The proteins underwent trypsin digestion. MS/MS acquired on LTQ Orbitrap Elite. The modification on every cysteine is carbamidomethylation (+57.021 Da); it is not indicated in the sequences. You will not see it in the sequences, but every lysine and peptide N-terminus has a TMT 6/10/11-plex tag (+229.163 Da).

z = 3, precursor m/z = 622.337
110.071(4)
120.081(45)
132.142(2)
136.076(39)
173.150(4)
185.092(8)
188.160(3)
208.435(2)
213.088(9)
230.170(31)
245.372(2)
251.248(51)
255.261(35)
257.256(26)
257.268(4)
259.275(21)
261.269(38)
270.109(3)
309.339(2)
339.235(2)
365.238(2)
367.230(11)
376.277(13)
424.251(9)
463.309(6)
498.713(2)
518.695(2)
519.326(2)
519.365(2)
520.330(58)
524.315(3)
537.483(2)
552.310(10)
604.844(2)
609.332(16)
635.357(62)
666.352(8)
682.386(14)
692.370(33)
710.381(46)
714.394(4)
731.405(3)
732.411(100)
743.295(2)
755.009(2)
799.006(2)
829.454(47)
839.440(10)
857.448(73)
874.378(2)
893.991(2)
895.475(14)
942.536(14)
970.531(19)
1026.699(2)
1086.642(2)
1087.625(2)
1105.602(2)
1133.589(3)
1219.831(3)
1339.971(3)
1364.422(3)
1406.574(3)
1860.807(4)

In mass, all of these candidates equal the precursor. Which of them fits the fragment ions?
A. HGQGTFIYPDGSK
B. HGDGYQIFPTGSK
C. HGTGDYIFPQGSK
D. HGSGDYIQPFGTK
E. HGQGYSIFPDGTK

Option A. Matching b and y ions: 14 for A, 6 for B, 5 for C, 3 for D and 5 for E.

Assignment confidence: very strong, 99%
Matched peaks:
ion	m/z
imm. H	110.07
imm. F	120.08
imm. Y	136.08
internal PD-CO	185.09
internal PD	213.09
whole tag	230.17
internal PDG	270.11
a1	339.24
b1	367.23
y1	376.28
b2	424.25
y2	463.31
y3	520.33
a3	524.32
b3	552.31
b4	609.33
y4	635.36
a5	682.39
b5-H2O	692.37
b5	710.38
y5-H2O	714.39
y5	732.41
a6	829.45
b6-H2O	839.44
b6	857.45
y6	895.48
a7	942.54
b7	970.53
a8	1105.60
b8	1133.59